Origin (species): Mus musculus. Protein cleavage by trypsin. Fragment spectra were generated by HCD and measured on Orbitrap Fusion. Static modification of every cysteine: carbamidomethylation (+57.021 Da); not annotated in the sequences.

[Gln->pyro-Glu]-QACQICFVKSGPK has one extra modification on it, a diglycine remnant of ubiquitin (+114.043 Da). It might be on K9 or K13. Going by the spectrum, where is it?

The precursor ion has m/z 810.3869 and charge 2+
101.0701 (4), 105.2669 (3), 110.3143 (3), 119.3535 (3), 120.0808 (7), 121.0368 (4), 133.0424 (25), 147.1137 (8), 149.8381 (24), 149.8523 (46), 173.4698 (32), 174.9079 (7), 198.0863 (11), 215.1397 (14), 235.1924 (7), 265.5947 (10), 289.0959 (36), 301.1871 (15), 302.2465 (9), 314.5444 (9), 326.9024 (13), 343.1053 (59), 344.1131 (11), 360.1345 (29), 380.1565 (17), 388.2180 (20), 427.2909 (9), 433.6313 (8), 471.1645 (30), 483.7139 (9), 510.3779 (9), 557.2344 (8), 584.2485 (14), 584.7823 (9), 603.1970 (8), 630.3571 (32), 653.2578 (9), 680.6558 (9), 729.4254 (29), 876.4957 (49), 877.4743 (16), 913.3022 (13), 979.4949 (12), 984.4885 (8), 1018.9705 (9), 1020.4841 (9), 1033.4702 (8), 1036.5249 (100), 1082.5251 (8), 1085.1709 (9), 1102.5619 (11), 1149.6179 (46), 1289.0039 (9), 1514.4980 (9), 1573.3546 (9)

The peptide is [Gln->pyro-Glu]-QACQICFVK[GG]SGPK, with the modification on K9. The ions y1 at 147.1137, y3 at 301.1871 and y4 at 388.2180 fit K9 and not K13.

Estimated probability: 99%
Assigned peaks: 1036.5249 -> y8, 343.1053 -> b3, 876.4957 -> y7, 1149.6179 -> y9, 289.0959 -> internal-CQ, 630.3571 -> y5, 471.1645 -> b4, 729.4254 -> y6, 360.1345 -> internal-ACQ, 133.0424 -> Imm-C(cam), 388.2180 -> y4, 301.1871 -> y3, 584.2485 -> b5, 147.1137 -> y1, 120.0808 -> Imm-F, 101.0701 -> Imm-Q